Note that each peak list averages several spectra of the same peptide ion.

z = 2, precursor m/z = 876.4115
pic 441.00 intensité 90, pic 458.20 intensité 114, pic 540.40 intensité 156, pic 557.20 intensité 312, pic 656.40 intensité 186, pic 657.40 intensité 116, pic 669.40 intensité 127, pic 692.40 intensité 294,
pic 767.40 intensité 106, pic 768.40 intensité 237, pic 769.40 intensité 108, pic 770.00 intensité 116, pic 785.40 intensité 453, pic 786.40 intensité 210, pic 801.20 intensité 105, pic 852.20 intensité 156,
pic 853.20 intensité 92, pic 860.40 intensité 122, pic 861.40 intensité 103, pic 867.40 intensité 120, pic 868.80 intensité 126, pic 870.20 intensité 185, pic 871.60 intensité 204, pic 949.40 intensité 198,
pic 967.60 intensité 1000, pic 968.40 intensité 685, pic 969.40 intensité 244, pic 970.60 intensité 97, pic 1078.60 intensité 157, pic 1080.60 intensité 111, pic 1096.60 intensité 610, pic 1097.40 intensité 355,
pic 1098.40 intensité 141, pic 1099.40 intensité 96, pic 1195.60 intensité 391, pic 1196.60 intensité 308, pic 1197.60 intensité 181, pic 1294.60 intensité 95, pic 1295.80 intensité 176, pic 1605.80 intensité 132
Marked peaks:
m/z 967.60: y8
m/z 968.40: y8+i
m/z 1096.60: y9
m/z 785.40: b7
m/z 1195.60: y10
m/z 1097.40: y9+i
m/z 557.20: b5
m/z 1196.60: y10+i
m/z 768.40: b7-NH3
m/z 786.40: b7+i
m/z 949.40: y8-H2O
m/z 656.40: b6
m/z 1078.60: y9-H2O
m/z 1605.80: b14
m/z 669.40: y5
m/z 867.40: parent-H2O^2
m/z 458.20: b4
m/z 769.40: b7-NH3+i
m/z 767.40: b7-H2O
m/z 1294.60: y11
Candidate: VDNEVVEPSNDMLYK [almost certain, 99%]
Protein: Histamine N-methyltransferase (hnmt, Q6DC37)
Species: Danio rerio
Residues the ladder does not order: V1-E4, P8-N10, D11-Y14

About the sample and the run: Origin (species): Danio rerio. Fragmentation by CID. Fragment tolerance: 0.5 m/z.